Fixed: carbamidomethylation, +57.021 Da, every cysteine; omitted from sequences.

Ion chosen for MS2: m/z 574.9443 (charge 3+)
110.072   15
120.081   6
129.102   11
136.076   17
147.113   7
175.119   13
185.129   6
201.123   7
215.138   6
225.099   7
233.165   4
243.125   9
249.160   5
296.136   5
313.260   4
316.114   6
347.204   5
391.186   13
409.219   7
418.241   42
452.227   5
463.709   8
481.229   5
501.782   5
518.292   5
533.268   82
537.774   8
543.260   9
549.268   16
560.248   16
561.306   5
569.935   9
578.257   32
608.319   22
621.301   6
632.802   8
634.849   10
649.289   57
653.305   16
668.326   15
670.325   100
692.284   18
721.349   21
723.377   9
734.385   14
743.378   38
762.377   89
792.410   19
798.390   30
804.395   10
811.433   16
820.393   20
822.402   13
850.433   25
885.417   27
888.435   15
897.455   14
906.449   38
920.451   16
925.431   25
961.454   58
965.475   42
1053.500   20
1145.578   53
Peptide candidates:
1) (-17.03)-QELSHALYQHDAATR - 99%
Mods: cyclisation to pyroglutamate on the N-terminus | Molecular formula: C74H111N23O25 | Calculated monoisotopic mass: 1721.8121 Da | Precursor mass error: -0.6 ppm | Share of listed intensity explained: 60% | Backbone bonds with an ion: 9 of 14 | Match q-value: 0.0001 | Taxon: Chlamydomonas reinhardtii | Precursor neutral mass: 1721.811 Da | Order not fixed by the main ion series: Q1-H5, A13-T14
Assignments: 110.072 [immonium H]; 136.076 [immonium Y]; 175.119 [y1]; 185.129 [internal AL]; 201.123 [internal LS]; 225.099 [internal SH]; 296.136 [internal SHA]; 347.204 [y3]; 391.186 [y7-NH3++]; 409.219 [internal LSHA]; 418.241 [y4]; 481.229 [y8++]; 533.268 [y5]; 537.774 [y9++]; 560.248 [b5-H2O]; 578.257 [b5]; 621.301 [a6]; 632.802 [y11-H2O++]; 649.289 [b6]; 653.305 [b11++]; 670.325 [y6]; 734.385 [a7]; 762.377 [b7]; 798.390 [y7]; 925.431 [b8]; 961.454 [y8]; 1053.500 [b9]; 1145.578 [y10]

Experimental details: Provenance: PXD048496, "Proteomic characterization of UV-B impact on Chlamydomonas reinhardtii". The specimen is from Chlamydomonas reinhardtii. The sample: material: cells, membrane-enriched pellet; treatment: control (UV-B blocked); time: 16 h; medium: High Salt Medium. The proteins were cleaved with trypsin. Source instrument: Q Exactive HF.